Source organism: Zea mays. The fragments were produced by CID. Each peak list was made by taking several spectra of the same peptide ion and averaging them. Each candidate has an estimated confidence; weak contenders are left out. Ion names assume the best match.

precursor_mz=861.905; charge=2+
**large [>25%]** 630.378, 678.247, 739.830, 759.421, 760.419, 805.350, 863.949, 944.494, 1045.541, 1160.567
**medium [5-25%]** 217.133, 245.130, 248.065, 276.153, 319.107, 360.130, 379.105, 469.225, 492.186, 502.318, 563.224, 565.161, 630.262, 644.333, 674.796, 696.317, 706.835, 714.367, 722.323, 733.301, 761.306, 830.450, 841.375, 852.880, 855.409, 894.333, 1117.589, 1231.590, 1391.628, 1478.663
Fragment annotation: a2 = 217.133, b2 = 245.130, internal SC[Carbamidomethyl] = 248.065, y2 = 276.153, internal SC[Carbamidomethyl]A = 319.107, internal MSC[Carbamidomethyl] = 379.105, b4 = 492.186, y4 = 502.318, b5 = 563.224, y5 = 630.378, b6 = 678.247, y12++ = 696.317, y13++ = 739.830, y6 = 759.421, y14++ = 805.350, y7 = 830.450, p-H2O++ = 852.880, y8 = 944.494, y9 = 1045.541, y10 = 1160.567, y11 = 1231.590, y12 = 1391.628, y13 = 1478.663
Candidates:
* LMSC[Carbamidomethyl]ADTNAEQLLEK, probability 99%
Modifications: carbamidomethylation on C4 | Theoretical neutral mass: 1721.7964 Da | Explained intensity: 62% | Backbone bonds with an ion: 12 of 14 | Stretches of unproven order: E14-K15